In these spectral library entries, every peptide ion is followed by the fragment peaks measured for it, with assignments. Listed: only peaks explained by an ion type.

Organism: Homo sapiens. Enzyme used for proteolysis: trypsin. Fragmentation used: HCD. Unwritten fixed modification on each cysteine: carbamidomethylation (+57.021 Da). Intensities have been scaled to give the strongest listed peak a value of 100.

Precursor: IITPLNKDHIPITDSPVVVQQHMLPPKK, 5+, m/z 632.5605
- 101.07	8 (imm. Q)
- 110.07	13 (imm. H)
- 129.10	17 (y1-18)
- 130.09	10 (y1-17)
- 147.11	21 (y1)
- 169.13	27 (PV-28 internal)
- 171.15	13 (VV-28 internal)
- 183.15	28 (PL-28 internal)
- 187.14	6 (IT-28 internal)
- 197.13	20 (PV internal)
- 199.14	11 (VV internal)
- 199.18	72 (a2)
- 211.14	17 (PL internal)
- 215.14	9 (IT internal)
- 226.15	10 (PK internal)
- 227.17	52 (b2)
- 296.20	9 (PVV internal)
- 312.19	9 (ITP internal)
- 323.21	32 (PPK internal)
- 328.22	21 (b3)
- 372.26	12 (y3)
- 427.22	24 (PITD internal)
- 451.30	7 (y4-18)
- 469.31	98 (y4)
- 500.96	59 (y13^3)
- 514.25	18 (PITDS internal)
- 516.79	15 (b9^2)
- 545.30	12 (y9-17^2)
- 553.64	6 (b15^3)
- 553.81	10 (y9^2)
- 573.33	11 (b10^2)
- 582.39	11 (y5)
- 603.34	40 (y10^2)
- 652.88	100 (y11^2)
- 672.04	8 (y18^3)
- 678.40	12 (b12^2)
- 702.41	31 (y12^2)
- 713.44	10 (y6)
- 750.94	40 (y13^2)
- 786.44	42 (b14^2)
- 794.45	6 (y14^2)
- 794.94	7 (y14^2 M+1)
- 820.95	44 (b15-18^2)
- 829.95	38 (b15^2)
- 830.46	45 (b15^2 M+1)
- 850.49	12 (y7)
- 902.49	11 (y16^2)
- 919.49	26 (b17-17^2)
- 978.56	11 (y8)
- 1007.54	8 (y18^2)
- 1032.56	24 (b9)
- 1106.61	11 (y9)
- 1145.66	32 (b10)
- 1205.67	7 (y10)
Confidence: high

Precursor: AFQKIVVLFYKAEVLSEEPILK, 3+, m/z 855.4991
- 120.08	39 (imm. F)
- 129.10	96 (y1-18)
- 130.09	8 (y1-17)
- 136.08	25 (imm. Y)
- 147.11	24 (y1)
- 183.15	16 (PI-28 internal)
- 185.17	6 (IV-28 internal)
- 191.12	45 (a2)
- 211.14	12 (PI internal)
- 213.16	11 (IV internal)
- 219.11	33 (b2)
- 242.19	8 (y2-18)
- 257.16	18 (QK internal)
- 260.20	45 (y2)
- 276.14	13 (FQ internal)
- 292.17	32 (YK internal)
- 300.16	7 (AEV internal)
- 312.23	13 (IVV internal)
- 324.23	10 (PIL internal)
- 347.17	45 (b3)
- 360.23	6 (VLF internal)
- 428.25	10 (KAEV internal)
- 440.33	6 (KIVV internal)
- 459.30	6 (VVLF internal)
- 470.34	100 (y4)
- 475.27	20 (b4)
- 560.36	6 (a5)
- 570.34	18 (b5-18)
- 581.37	10 (y5-18)
- 588.35	61 (b5)
- 599.38	24 (y5)
- 678.40	26 (y12^2)
- 687.42	43 (b6)
- 695.92	9 (b12-18^2)
- 696.42	9 (b12-18^2 M+1)
- 704.92	20 (b12^2)
- 705.42	22 (b12^2 M+1)
- 728.42	23 (y6)
- 759.93	14 (y13^2)
- 769.44	28 (b13^2)
- 786.49	44 (b7)
- 815.45	95 (y7)
- 818.98	12 (b14^2)
- 819.48	17 (b14^2 M+1)
- 833.46	17 (y14^2)
- 849.83	13 (p-17^3)
- 875.52	15 (b15^2)
- 890.01	17 (y15^2)
- 899.58	44 (b8)
- 919.04	6 (b16^2)
- 919.54	7 (b16^2 M+1)
- 928.54	97 (y8)
- 939.54	24 (y16^2)
- 983.56	7 (b17^2)
- 989.07	51 (y17^2)
- 1027.61	51 (y9)
- 1045.62	45 (y18^2)
- 1048.08	17 (b18^2)
- 1048.59	28 (b18^2 M+1)
- 1096.61	8 (b19^2)
- 1109.66	30 (y19^2)
- 1110.16	45 (y19^2 M+1)
- 1156.65	54 (y10)
- 1173.70	12 (y20^2)
- 1209.70	35 (b10)
- 1227.69	94 (y11)
- 1355.78	22 (y12)
- 1518.84	10 (y13)
- 1519.83	11 (y13 M+1)
- 1665.92	7 (y14)
Confidence: high

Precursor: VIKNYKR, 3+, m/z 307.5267
- 175.12	29 (y1)
- 185.16	27 (a2)
- 242.19	6 (IK internal)
- 274.50	1 (y6^3)
- 286.18	1 (y2-17)
- 290.66	4 (y4^2)
- 292.17	2 (YK internal)
- 303.21	5 (y2)
- 346.20	21 (y5-17^2)
- 354.71	42 (y5^2)
- 356.23	2 (IKN internal)
- 402.74	2 (y6-17^2)
- 411.25	24 (y6^2)
- 466.28	20 (y3)
- 563.29	17 (y4-17)
- 580.32	100 (y4)
- 691.39	2 (y5-17)
- 708.41	14 (y5)
Confidence: high